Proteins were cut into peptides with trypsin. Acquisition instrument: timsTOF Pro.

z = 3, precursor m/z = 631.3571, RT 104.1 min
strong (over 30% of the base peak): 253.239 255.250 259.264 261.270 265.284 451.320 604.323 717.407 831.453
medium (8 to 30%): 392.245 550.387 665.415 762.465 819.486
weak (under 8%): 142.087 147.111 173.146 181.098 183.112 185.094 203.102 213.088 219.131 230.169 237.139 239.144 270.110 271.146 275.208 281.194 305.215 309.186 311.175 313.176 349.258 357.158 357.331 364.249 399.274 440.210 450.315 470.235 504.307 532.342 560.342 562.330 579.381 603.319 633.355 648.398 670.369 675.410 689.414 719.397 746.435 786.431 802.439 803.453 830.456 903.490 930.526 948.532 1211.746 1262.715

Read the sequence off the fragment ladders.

For precursor m/z 631.3571 and charge 3+: neutral mass 1891.049 Da.

y series, C-terminal end first, starting from the mass of water plus a proton (19.018):
y1 451.320: +432.302 = K(+304.21)
y2 550.387: +99.067 = V
y3 665.415: +115.028 = D
y4 762.465: +97.050 = P
y5 819.486: +57.021 = G
y6 948.532: +129.046 = E
Difference between MH+ and the last y ion: 943.52 = a gap of unknown composition

b ladder, read from the N-terminal end, beginning with a proton (1.007):
b1 392.245: +391.238 = S with the terminal +304.21
b3 604.323: +212.078 = possibly D + P (order not shown)
b4 717.407: +113.084 = L/I
b5 831.453: +114.046 = N

Given the precursor mass, the b ion at 831.453 and the y ion at 948.532 break bonds that are 113.08 apart: L/I

So far the sequence reads (+304.21)-S{212.078}LNLEGPDVK(+304.21), with masses in place of the unread parts. Leu and Ile weigh the same, so both are written L.

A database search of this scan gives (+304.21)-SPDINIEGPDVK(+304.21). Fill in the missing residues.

212.078 = PD (calculated 212.080)
The peptide's calculated mass is 1891.055 Da.

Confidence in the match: 99%
Fragment assignments: 270.11 [int GPD]; 305.22 [intact tag]; 364.25 [a1]; 392.25 [b1]; 440.21 [int PDIN]; 451.32 [y1]; 550.39 [y2]; 604.32 [b3]; 665.42 [y3]; 689.41 [a4]; 717.41 [b4]; 762.47 [y4]; 803.45 [a5]; 819.49 [y5]; 831.45 [b5]; 930.53 [y6-H2O]; 948.53 [y6]